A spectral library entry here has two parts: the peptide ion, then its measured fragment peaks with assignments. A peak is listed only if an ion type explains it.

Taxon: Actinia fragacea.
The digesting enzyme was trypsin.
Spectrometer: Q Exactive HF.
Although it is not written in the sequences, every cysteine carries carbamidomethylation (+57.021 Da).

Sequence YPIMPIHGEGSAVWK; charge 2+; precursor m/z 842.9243
110.07 -> I=809 <imm. H>
129.10 -> I=1411 <y1-H2O>
130.09 -> I=810 <y1-NH3>
136.08 -> I=1760 <imm. Y>
147.11 -> I=1869 <y1>
159.09 -> I=2695 <imm. W>
183.15 -> I=1788 <PI-CO internal>
211.14 -> I=2488 <PI internal>
233.13 -> I=2417 <a2>
261.12 -> I=4937 <b2>
331.12 -> I=807 <GEGS internal>
333.19 -> I=4692 <y2>
342.18 -> I=3064 <PIM internal>
356.20 -> I=1223 <b3-H2O>
374.21 -> I=4165 <b3>
477.25 -> I=1637 <a4>
485.74 -> I=988 <y9^2>
505.24 -> I=3203 <b4>
582.77 -> I=974 <b11-H2O^2>
590.80 -> I=2891 <y11^2>
618.29 -> I=1606 <b12-H2O^2>
627.31 -> I=887 <b12^2>
656.33 -> I=2058 <y12^2>
761.39 -> I=2335 <y14^2>
769.86 -> I=828 <b14^2>
833.41 -> I=3496 <y8>
852.43 -> I=984 <b7>
970.47 -> I=2483 <y9>
1180.61 -> I=10000 <y11>
1253.60 -> I=3333 <b12>
1311.64 -> I=1941 <y12>
1352.65 -> I=2922 <b13>
1424.73 -> I=1576 <y13>
Match probability: 0.90

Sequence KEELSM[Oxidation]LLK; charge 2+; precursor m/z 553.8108
101.11 -> I=1055 <a1>
102.05 -> I=1421 <imm. E>
129.10 -> I=10000 <y1-H2O>
130.09 -> I=2700 <y1-NH3>
147.11 -> I=3711 <y1>
240.13 -> I=1914 <b2-H2O>
241.12 -> I=1340 <b2-NH3>
258.14 -> I=1710 <b2>
260.20 -> I=1844 <y2>
521.81 -> I=3621 <precursor-CH4SO^2>
545.29 -> I=1832 <precursor-NH3^2>
607.35 -> I=1058 <y5>
734.33 -> I=1185 <b6>
785.47 -> I=2019 <y7-CH4SO>
829.40 -> I=2144 <b7-H2O>
847.42 -> I=891 <b7>
849.47 -> I=1539 <y7>
914.51 -> I=2224 <y8-CH4SO>
978.51 -> I=2179 <y8>
Match probability: 0.99

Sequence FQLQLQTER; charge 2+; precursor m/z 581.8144
101.07 -> I=363 <imm. Q>
102.05 -> I=116 <imm. E>
120.08 -> I=10000 <imm. F>
158.09 -> I=213 <y1-NH3>
175.12 -> I=1753 <y1>
214.15 -> I=269 <QL-CO internal>
242.15 -> I=951 <QL internal>
248.14 -> I=324 <a2>
259.11 -> I=1531 <b2-NH3>
276.13 -> I=4580 <b2>
287.13 -> I=226 <y2-NH3>
304.16 -> I=351 <y2>
355.23 -> I=213 <LQL internal>
370.21 -> I=241 <QLQ internal>
388.18 -> I=183 <y3-NH3>
389.21 -> I=531 <b3>
405.21 -> I=1100 <y3>
500.25 -> I=143 <b4-NH3>
515.26 -> I=244 <y4-H2O>
516.24 -> I=204 <y4-NH3>
533.27 -> I=1644 <y4>
629.33 -> I=152 <y5-NH3>
646.35 -> I=3389 <y5>
756.39 -> I=338 <y6-H2O>
757.38 -> I=1021 <y6-NH3>
774.41 -> I=3992 <y6>
870.46 -> I=369 <y7-NH3>
887.49 -> I=8843 <y7>
998.52 -> I=1317 <y8-NH3>
1015.54 -> I=383 <y8>
Match probability: 0.99